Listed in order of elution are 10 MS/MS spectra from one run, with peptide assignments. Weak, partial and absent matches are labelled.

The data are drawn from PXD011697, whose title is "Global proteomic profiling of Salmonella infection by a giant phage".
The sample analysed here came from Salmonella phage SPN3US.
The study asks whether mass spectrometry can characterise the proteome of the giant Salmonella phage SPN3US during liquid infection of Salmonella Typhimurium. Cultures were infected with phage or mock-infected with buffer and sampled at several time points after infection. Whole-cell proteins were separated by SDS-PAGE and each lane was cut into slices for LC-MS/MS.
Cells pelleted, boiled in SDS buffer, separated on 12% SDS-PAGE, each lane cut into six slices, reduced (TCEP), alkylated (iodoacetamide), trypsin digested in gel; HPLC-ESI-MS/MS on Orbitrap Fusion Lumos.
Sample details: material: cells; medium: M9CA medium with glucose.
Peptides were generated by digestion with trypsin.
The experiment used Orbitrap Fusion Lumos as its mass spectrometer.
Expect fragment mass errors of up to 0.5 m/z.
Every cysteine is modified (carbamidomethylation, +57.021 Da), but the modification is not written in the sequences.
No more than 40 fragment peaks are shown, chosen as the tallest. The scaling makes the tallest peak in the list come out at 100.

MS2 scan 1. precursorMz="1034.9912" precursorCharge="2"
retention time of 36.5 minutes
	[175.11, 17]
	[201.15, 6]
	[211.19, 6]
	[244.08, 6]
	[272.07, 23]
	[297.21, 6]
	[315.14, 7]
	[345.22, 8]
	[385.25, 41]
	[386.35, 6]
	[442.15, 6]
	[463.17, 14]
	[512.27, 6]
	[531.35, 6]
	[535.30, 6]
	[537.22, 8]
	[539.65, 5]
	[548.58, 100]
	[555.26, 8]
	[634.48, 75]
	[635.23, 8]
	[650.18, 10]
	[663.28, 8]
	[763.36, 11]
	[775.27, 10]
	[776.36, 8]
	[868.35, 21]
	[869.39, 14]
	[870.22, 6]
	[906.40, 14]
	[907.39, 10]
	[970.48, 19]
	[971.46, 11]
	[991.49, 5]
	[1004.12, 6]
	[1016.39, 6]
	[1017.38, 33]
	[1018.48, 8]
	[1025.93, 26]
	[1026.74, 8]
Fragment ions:
175.11: y1 +R
512.27: y4 +HLS
868.35: y8
548.58: y10++ +AR
634.48: y12++ +GD
201.15: b2 +EA
315.14: b3 +N
244.08: y2-H2O
297.21: b3-H2O
555.26: b5-H2O
1016.39: a10
869.39: y8 iso1
Match: EANEEIDGDARPATSHLSR selected as M+1
Estimated confidence: good, 90%
Modified residues: none
Share of listed intensity explained: 45%
Bond coverage: 7 of 18
Observed mass: 2067.968 Da (M+1 peak)
Order not fixed by the main ion series: E1-A2, E4-D7, G8-D9, A10-R11, P12-S15, H16-S18

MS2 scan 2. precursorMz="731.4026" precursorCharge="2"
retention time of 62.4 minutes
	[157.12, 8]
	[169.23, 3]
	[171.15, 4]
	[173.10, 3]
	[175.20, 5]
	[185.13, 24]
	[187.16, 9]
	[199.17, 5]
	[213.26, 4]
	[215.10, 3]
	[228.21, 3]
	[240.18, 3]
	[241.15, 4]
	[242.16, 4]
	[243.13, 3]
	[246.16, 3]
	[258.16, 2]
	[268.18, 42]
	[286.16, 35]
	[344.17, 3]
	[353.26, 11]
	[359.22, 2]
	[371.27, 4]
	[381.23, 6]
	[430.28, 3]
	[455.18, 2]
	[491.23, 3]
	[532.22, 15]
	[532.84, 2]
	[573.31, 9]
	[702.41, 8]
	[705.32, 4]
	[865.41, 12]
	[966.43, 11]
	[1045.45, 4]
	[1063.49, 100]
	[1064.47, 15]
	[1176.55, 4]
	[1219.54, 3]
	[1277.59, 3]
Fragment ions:
175.20: y1 +R
246.16: y2 +A
359.22: y3 +I
430.28: y4 +A
573.31: y5 +E(+14.02)
702.41: y6 +E
865.41: y7 +Y
966.43: y8 +T
1063.49: y9 +P
532.22: y9++
1176.55: y10 +L
1277.59: y11 +T
185.13: b2 +LA
286.16: b3 +T
228.21: y2-H2O
1045.45: y9-H2O
268.18: b3-H2O
381.23: b4-H2O
258.16: a3
371.27: a4
1064.47: y9 iso1
Match: LATLPTYEE(+14.02)AIAR
Estimated confidence: good, 85%
Modified residues: methylation on E9
Share of listed intensity explained: 79%
Bond coverage: 11 of 12
Observed mass: 1460.791 Da
Order not fixed by the main ion series: L1-A2

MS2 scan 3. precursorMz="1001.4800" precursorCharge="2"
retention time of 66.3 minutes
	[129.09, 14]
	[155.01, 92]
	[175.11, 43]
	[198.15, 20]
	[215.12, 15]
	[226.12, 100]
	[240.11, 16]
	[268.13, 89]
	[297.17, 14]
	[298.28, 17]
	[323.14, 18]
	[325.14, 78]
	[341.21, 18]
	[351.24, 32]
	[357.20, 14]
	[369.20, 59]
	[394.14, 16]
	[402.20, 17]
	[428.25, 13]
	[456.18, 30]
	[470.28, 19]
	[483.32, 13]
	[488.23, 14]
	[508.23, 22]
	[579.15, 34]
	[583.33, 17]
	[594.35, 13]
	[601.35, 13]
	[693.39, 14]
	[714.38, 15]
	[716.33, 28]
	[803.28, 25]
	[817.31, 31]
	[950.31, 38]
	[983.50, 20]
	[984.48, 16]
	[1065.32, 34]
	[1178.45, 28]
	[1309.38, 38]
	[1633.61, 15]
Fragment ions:
394.14: y3 +SCK
508.23: y4 +N
579.15: y5 +A
716.33: y6 +H
803.28: y7 +S
950.31: y8 +F
1065.32: y9 +D
1178.45: y10 +I
1309.38: y11 +M
1633.61: y14 +PQV
817.31: y14++
155.01: b2 +(+26.02)-AG
268.13: b3 +L
369.20: b4 +T
594.35: b6 +PQ
693.39: b7 +V
129.09: y1-H2O
351.24: b4-H2O
240.11: a3
341.21: a4
Match: (+26.02)-AGLTPQVMIDFSHANSCK
Estimated confidence: good, 90%
Modified residues: an acetaldehyde adduct on the N-terminus
Share of listed intensity explained: 56%
Bond coverage: 13 of 17
Observed mass: 2000.945 Da
Order not fixed by the main ion series: A1-G2, P5-Q6, S16-K18

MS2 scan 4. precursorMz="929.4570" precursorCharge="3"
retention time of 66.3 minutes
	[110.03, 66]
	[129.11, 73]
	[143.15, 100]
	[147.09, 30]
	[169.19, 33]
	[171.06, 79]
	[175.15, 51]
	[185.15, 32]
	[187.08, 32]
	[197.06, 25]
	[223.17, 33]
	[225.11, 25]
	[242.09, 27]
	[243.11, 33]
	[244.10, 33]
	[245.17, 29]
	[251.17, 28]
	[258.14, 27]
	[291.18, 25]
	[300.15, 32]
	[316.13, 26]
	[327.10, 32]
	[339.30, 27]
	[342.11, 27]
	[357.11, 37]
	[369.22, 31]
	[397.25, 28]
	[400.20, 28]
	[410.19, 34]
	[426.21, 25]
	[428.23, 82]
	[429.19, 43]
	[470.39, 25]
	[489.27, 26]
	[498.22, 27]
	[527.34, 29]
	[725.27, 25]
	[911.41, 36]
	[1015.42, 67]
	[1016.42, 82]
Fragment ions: no ion series assigned
Match: not identified
Observed mass: 2785.349 Da

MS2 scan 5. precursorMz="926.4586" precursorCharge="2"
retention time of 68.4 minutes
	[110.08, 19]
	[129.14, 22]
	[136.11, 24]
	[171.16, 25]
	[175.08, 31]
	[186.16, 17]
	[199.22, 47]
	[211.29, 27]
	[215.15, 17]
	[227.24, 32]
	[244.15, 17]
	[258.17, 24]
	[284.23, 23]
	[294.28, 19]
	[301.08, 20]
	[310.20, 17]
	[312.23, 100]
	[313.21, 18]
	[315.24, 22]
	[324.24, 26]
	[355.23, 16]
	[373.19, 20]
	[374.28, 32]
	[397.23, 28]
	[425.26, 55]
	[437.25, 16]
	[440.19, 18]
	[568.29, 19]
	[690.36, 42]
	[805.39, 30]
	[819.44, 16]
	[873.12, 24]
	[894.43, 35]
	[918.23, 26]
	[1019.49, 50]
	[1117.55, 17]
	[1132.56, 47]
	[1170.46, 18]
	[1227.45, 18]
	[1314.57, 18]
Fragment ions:
310.20: y2 +YK
873.12: y7
1170.46: y10 +PAE
1227.45: y11 +G
1314.57: y12 +S
199.22: b2 +TP
312.23: b3 +L
425.26: b4 +I
129.14: y1-H2O
294.28: b3-H2O
171.16: a2
284.23: a3
397.23: a4
136.11: imm. Y
Match: TPLIISGPAEDSSE(+14.02)MYK
Estimated confidence: fair, 65%
Other candidates: TPLIISGPAED(+14.02)SSEMYK (speculative, 10%); TPLIISGPAE(+14.02)DSSEMYK (speculative, 10%)
Observed mass: 1850.903 Da

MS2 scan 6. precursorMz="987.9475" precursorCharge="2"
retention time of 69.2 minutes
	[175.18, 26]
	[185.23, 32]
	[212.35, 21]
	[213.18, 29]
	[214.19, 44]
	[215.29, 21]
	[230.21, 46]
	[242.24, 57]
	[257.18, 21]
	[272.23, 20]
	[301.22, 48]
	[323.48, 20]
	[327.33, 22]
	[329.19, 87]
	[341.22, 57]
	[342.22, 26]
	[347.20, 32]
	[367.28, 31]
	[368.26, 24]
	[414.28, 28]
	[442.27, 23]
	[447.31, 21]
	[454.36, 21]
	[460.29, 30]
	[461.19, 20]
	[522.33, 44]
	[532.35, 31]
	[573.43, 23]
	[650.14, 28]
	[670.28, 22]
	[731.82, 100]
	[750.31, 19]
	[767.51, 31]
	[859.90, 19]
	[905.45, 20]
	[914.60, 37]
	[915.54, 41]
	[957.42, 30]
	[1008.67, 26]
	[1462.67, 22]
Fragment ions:
175.18: y1 +R
522.33: y3 +EW(+31.99)
750.31: y5 +LD
1008.67: y7 +EE
573.43: y8++ +H
1462.67: y11 +PGY
731.82: y11++
767.51: y12++ +A
230.21: b3 +DGG
329.19: b4 +V
442.27: b5 +I
301.22: a4
414.28: a5
Match: DGGVIAPGYHEELDEW(+31.99)R
Estimated confidence: good, 85%
Modified residues: dioxidation on W16
Share of listed intensity explained: 40%
Bond coverage: 9 of 16
Observed mass: 1973.880 Da
Order not fixed by the main ion series: D1-G3, P7-Y9, L13-D14, E15-W16

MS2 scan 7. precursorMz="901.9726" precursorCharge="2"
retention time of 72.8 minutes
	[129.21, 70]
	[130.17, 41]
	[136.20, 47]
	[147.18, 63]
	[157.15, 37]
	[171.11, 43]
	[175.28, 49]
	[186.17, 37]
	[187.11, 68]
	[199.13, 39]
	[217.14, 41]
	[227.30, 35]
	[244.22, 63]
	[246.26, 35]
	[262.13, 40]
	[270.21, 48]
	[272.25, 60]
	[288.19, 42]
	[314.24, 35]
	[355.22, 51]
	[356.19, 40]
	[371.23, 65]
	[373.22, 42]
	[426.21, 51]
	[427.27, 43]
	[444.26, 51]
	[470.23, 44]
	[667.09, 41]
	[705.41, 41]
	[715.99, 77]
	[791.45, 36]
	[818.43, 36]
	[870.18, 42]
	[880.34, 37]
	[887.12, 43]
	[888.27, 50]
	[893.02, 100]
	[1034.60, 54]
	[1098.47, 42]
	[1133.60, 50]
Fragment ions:
147.18: y1 +K
246.26: y2 +V
157.15: b2 +GV
244.22: b3 +S
373.22: b4 +E
444.26: b5 +A
355.22: b4-H2O
426.21: b5-H2O
129.21: a2 or y1-H2O
136.20: imm. Y
Match: GVSEALIVAEEHSAYVK selected as M+1
Estimated confidence: fair, 65%
Observed mass: 1801.931 Da (M+1 peak)

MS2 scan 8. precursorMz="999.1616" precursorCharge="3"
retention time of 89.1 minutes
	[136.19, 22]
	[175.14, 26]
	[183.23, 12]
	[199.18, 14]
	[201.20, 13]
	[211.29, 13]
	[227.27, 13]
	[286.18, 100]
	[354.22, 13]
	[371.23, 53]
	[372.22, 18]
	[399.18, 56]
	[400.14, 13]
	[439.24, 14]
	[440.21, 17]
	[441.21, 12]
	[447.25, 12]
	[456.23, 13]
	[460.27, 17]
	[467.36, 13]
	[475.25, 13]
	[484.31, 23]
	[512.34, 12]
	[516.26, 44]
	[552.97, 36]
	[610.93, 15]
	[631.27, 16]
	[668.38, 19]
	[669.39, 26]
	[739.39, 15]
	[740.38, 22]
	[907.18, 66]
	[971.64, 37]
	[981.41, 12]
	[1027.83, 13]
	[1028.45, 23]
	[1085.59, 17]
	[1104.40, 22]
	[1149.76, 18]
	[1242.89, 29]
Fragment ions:
175.14: y1 +R
516.26: y5
631.27: y6 +D
1104.40: y10
552.97: y10++
907.18: y17++
971.64: y18++ +E
1028.45: y19++ +I
1085.59: y20++ +D
1149.76: y21++ +Q
1242.89: y23++ +GE
286.18: b3 +LGD
399.18: b4 +L
512.34: b5 +I
371.23: a4
484.31: a5
400.14: b4 iso1
Match: LGDLIGEQDIEPLLQAAN(+0.98)SDRDDAQAAR
Estimated confidence: fair, 75%
Other candidates: LGDLIGEQDIEPLLQ(+0.98)AANSDRDDAQAAR (speculative, 10%)
Observed mass: 2994.463 Da

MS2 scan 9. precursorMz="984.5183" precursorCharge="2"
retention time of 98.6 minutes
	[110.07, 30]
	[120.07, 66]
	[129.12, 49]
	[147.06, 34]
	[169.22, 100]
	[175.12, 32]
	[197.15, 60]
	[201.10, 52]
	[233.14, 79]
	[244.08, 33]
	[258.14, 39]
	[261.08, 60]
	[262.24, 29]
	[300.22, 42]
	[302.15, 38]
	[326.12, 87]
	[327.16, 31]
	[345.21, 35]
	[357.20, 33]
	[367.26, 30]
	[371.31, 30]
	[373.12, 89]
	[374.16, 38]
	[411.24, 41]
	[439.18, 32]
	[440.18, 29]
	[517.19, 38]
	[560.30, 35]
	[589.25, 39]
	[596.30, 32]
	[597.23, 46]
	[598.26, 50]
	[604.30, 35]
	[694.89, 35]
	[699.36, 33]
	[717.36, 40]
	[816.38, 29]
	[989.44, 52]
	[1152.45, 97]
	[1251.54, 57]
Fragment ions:
175.12: y1 +R
589.25: y5
989.44: y9
1152.45: y10 +Y
1251.54: y11 +V
517.19: b5
604.30: b6 +S
717.36: b7 +I
816.38: b8 +V
357.20: y3-H2O
699.36: b7-H2O
Match: KSTAESIVYSALETLAQ(+0.98)R
Estimated confidence: tentative, 50%
Observed mass: 1967.022 Da

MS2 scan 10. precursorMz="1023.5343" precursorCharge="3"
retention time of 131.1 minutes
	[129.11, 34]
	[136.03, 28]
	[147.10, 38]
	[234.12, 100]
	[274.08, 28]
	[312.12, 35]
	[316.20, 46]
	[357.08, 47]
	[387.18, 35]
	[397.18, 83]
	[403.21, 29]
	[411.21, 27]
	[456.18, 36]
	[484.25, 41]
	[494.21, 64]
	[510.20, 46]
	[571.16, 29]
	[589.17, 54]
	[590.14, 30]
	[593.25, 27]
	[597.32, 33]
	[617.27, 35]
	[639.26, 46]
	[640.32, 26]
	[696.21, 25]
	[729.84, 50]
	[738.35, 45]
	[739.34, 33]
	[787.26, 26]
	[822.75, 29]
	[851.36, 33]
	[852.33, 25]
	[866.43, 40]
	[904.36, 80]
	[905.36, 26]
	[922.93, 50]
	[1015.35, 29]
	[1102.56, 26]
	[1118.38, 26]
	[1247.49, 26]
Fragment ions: no ion series assigned
Match: no peptide assigned
Observed mass: 3067.581 Da